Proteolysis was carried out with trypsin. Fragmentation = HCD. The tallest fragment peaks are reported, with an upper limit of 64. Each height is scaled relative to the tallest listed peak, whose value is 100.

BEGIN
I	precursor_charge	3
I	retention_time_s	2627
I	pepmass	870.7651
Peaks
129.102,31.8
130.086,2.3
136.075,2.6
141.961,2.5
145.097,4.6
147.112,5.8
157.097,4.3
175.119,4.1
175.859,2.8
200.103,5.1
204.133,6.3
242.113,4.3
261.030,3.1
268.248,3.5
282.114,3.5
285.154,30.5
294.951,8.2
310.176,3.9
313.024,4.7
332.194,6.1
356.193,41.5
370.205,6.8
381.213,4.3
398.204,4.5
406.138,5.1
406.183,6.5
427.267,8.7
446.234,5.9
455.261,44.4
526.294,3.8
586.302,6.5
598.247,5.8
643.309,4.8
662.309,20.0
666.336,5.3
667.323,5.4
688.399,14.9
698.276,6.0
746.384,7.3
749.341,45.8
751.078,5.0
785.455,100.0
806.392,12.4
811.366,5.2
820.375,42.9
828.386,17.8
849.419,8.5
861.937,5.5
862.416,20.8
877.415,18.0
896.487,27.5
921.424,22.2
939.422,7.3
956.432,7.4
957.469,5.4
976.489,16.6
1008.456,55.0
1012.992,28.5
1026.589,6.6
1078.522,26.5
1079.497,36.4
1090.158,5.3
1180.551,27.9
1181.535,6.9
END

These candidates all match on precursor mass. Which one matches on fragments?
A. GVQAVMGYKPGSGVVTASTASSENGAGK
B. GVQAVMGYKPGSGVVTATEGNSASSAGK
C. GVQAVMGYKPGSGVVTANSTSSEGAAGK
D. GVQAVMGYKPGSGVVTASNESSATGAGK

The answer is A. Matching b and y ions: 20 for A, 14 for B, 14 for C and 16 for D.

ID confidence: very strong
Fragment annotation: y1 (147.11); y2 (204.13); y4 (332.19); y5 (446.23); y7 (662.31); y8 (749.34); y9 (820.38); y10 (921.42); y11 (1008.46); y12 (1079.50); y13 (1180.55); y22++ (1012.99); y23++ (1078.52); b2 (157.10); b3 (285.15); b4 (356.19); b5 (455.26); b6 (586.30); b8 (806.39); b14++ (666.34); y1-NH3 (130.09); a2 (129.10); a5 (427.27); int(QA) (200.10); int(PGS) (242.11); int(KPGS) (370.21); int(PGSGV) (398.20); imm Y (136.08)
Further peaks fit a co-eluting peptide: AAASGNENIQPPPLAYK/2 at m/z 870.95, with y2 (310.18); y3 (381.21); y6 (688.40); y7 (785.46); b9 (828.39)